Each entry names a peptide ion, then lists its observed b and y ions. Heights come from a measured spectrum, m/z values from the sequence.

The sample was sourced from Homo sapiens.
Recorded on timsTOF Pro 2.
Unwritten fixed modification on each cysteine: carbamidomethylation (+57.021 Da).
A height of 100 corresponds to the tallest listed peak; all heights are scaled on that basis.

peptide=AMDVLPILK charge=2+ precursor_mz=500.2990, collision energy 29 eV
moz:260.197, height:24, annotation:y2 | moz:318.112, height:20, annotation:b3 | moz:373.281, height:21, annotation:y3 | moz:417.180, height:19, annotation:b4
moz:470.334, height:41, annotation:y4 | moz:583.418, height:34, annotation:y5 | moz:682.486, height:25, annotation:y6 | moz:740.401, height:10, annotation:b7
moz:797.513, height:100, annotation:y7 | moz:928.554, height:23, annotation:y8

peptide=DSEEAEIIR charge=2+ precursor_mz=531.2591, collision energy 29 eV
moz:203.066, height:5, annotation:b2 | moz:288.203, height:17, annotation:y2 | moz:332.109, height:16, annotation:b3 | moz:401.287, height:29, annotation:y3
moz:461.151, height:4, annotation:b4 | moz:530.330, height:32, annotation:y4 | moz:532.189, height:4, annotation:b5 | moz:601.367, height:100, annotation:y5
moz:661.231, height:8, annotation:b6 | moz:730.409, height:95, annotation:y6 | moz:774.315, height:5, annotation:b7 | moz:859.452, height:39, annotation:y7
moz:887.399, height:3, annotation:b8 | moz:946.484, height:5, annotation:y8

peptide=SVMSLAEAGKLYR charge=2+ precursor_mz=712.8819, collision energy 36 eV
moz:318.148, height:28, annotation:b3 | moz:405.180, height:94, annotation:b4 | moz:518.264, height:100, annotation:b5 | moz:579.361, height:42, annotation:y4
moz:636.383, height:61, annotation:y5 | moz:707.420, height:95, annotation:y6 | moz:718.344, height:67, annotation:b7 | moz:836.462, height:90, annotation:y7
moz:907.500, height:86, annotation:y8 | moz:1020.584, height:59, annotation:y9 | moz:1107.616, height:51, annotation:y10

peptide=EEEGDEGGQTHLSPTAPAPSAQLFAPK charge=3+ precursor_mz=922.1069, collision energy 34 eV
moz:479.771, height:56, annotation:y9 2+ | moz:563.816, height:85, annotation:y11 2+ | moz:575.355, height:34, annotation:y5 | moz:685.279, height:43, annotation:b13 2+
moz:689.226, height:43, annotation:b6 | moz:698.385, height:100, annotation:y14 2+ | moz:819.848, height:48, annotation:b16 2+ | moz:868.374, height:53, annotation:b17 2+
moz:903.892, height:50, annotation:b18 2+ | moz:958.536, height:9, annotation:y9 | moz:1038.547, height:42, annotation:y21 2+ | moz:1103.069, height:19, annotation:y22 2+
moz:1126.625, height:37, annotation:y11 | moz:1197.663, height:24, annotation:y12 | moz:1282.518, height:34, annotation:b12 | moz:1369.550, height:34, annotation:b13
moz:1638.688, height:8, annotation:b16

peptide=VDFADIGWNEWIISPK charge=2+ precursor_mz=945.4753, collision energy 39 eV
moz:331.198, height:44, annotation:y3 | moz:362.171, height:62, annotation:b3 | moz:433.208, height:56, annotation:b4 | moz:444.282, height:38, annotation:y4
moz:548.235, height:89, annotation:b5 | moz:557.366, height:55, annotation:y5 | moz:661.319, height:100, annotation:b6 | moz:718.341, height:58, annotation:b7
moz:743.445, height:59, annotation:y6 | moz:872.488, height:45, annotation:y7 | moz:904.420, height:22, annotation:b8 | moz:986.531, height:24, annotation:y8
moz:1147.505, height:32, annotation:b10 | moz:1172.610, height:55, annotation:y9 | moz:1229.631, height:9, annotation:y10 | moz:1333.585, height:69, annotation:b11
moz:1342.715, height:22, annotation:y11 | moz:1457.742, height:53, annotation:y12 | moz:1559.753, height:49, annotation:b13

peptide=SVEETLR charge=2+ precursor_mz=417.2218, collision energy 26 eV
moz:288.203, height:9, annotation:y2 | moz:316.150, height:6, annotation:b3 | moz:389.251, height:4, annotation:y3 | moz:518.293, height:24, annotation:y4
moz:647.336, height:100, annotation:y5 | moz:659.325, height:3, annotation:b6 | moz:746.404, height:4, annotation:y6

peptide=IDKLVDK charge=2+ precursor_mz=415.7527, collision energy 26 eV
moz:262.140, height:21, annotation:y2 | moz:357.213, height:39, annotation:b3 | moz:361.208, height:42, annotation:y3 | moz:470.297, height:17, annotation:b4
moz:474.292, height:27, annotation:y4 | moz:569.366, height:24, annotation:b5 | moz:602.387, height:68, annotation:y5 | moz:684.393, height:24, annotation:b6
moz:717.414, height:100, annotation:y6

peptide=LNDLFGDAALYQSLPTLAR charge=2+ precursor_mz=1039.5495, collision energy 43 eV
moz:228.134, height:46, annotation:b2 | moz:343.161, height:32, annotation:b3 | moz:456.245, height:59, annotation:b4 | moz:460.288, height:35, annotation:y4
moz:557.341, height:100, annotation:y5 | moz:603.314, height:73, annotation:b5 | moz:660.335, height:37, annotation:b6 | moz:670.425, height:7, annotation:y6
moz:757.457, height:22, annotation:y7 | moz:775.362, height:15, annotation:b7 | moz:846.399, height:17, annotation:b8 | moz:885.515, height:31, annotation:y8
moz:917.436, height:27, annotation:b9 | moz:1030.520, height:31, annotation:b10 | moz:1048.579, height:29, annotation:y9 | moz:1161.663, height:25, annotation:y10
moz:1193.584, height:15, annotation:b11 | moz:1232.700, height:46, annotation:y11 | moz:1303.737, height:7, annotation:y12 | moz:1321.642, height:7, annotation:b12
moz:1418.764, height:15, annotation:y13 | moz:1475.785, height:16, annotation:y14 | moz:1521.758, height:22, annotation:b14

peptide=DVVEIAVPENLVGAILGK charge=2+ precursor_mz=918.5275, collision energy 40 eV
moz:314.171, height:40, annotation:b3 | moz:317.218, height:30, annotation:y3 | moz:430.302, height:23, annotation:y4 | moz:443.214, height:29, annotation:b4
moz:501.340, height:39, annotation:y5 | moz:556.298, height:41, annotation:b5 | moz:558.361, height:23, annotation:y6 | moz:627.335, height:100, annotation:b6
moz:657.429, height:24, annotation:y7 | moz:726.403, height:70, annotation:b7 | moz:884.556, height:5, annotation:y9 | moz:1110.652, height:58, annotation:y11
moz:1209.720, height:23, annotation:y12 | moz:1280.757, height:17, annotation:y13 | moz:1335.715, height:5, annotation:b13 | moz:1393.841, height:22, annotation:y14

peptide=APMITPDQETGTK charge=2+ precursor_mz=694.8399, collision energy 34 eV
moz:300.138, height:44, annotation:b3 | moz:413.222, height:40, annotation:b4 | moz:514.269, height:7, annotation:b5 | moz:663.331, height:21, annotation:y6
moz:726.349, height:19, annotation:b7 | moz:875.411, height:100, annotation:y8 | moz:976.458, height:34, annotation:y9 | moz:1089.542, height:25, annotation:y10
moz:1220.583, height:37, annotation:y11

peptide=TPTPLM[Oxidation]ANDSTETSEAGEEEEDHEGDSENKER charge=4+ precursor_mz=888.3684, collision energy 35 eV
moz:532.236, height:55, annotation:y9 2+ | moz:657.328, height:52, annotation:b6 | moz:658.279, height:62, annotation:y11 2+ | moz:762.374, height:30, annotation:y6
moz:787.322, height:38, annotation:y13 2+ | moz:842.408, height:35, annotation:b8 | moz:877.401, height:62, annotation:y7 | moz:916.364, height:23, annotation:y15 2+
moz:944.875, height:100, annotation:y16 2+ | moz:980.394, height:72, annotation:y17 2+ | moz:1044.467, height:21, annotation:b10 | moz:1044.915, height:43, annotation:y18 2+
moz:1088.431, height:45, annotation:y19 2+ | moz:1138.955, height:63, annotation:y20 2+ | moz:1145.514, height:48, annotation:b11 | moz:1200.524, height:52, annotation:y10
moz:1274.557, height:25, annotation:b12 | moz:1309.022, height:10, annotation:b24 2+ | moz:1375.605, height:44, annotation:b13

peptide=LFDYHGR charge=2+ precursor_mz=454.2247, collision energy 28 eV
moz:261.160, height:65, annotation:b2 | moz:369.199, height:13, annotation:y3 | moz:376.187, height:74, annotation:b3 | moz:532.263, height:83, annotation:y4
moz:647.290, height:96, annotation:y5 | moz:794.358, height:100, annotation:y6

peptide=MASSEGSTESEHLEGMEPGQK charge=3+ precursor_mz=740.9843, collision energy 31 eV
moz:290.117, height:32, annotation:b3 | moz:429.246, height:21, annotation:y4 | moz:506.192, height:43, annotation:b5 | moz:558.288, height:36, annotation:y5
moz:563.271, height:53, annotation:y10 2+ | moz:735.830, height:56, annotation:y13 2+ | moz:746.350, height:45, annotation:y7 | moz:829.870, height:54, annotation:y15 2+
moz:858.381, height:100, annotation:y16 2+ | moz:875.393, height:48, annotation:y8 | moz:880.335, height:40, annotation:b9 | moz:922.902, height:69, annotation:y17 2+
moz:966.418, height:53, annotation:y18 2+ | moz:1009.934, height:59, annotation:y19 2+ | moz:1045.453, height:37, annotation:y20 2+

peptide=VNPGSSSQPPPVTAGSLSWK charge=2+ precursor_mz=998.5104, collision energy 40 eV
moz:368.193, height:48, annotation:b4 | moz:420.224, height:47, annotation:y3 | moz:455.225, height:54, annotation:b5 | moz:533.308, height:46, annotation:y4
moz:542.257, height:68, annotation:b6 | moz:620.340, height:58, annotation:y5 | moz:629.289, height:22, annotation:b7 | moz:748.399, height:55, annotation:y7
moz:757.348, height:100, annotation:b8 | moz:849.446, height:9, annotation:y8 | moz:948.515, height:52, annotation:y9 | moz:951.453, height:24, annotation:b10
moz:1142.620, height:42, annotation:y11 | moz:1147.574, height:11, annotation:b12 | moz:1239.673, height:80, annotation:y12 | moz:1248.622, height:22, annotation:b13
moz:1367.732, height:10, annotation:y13 | moz:1454.764, height:41, annotation:y14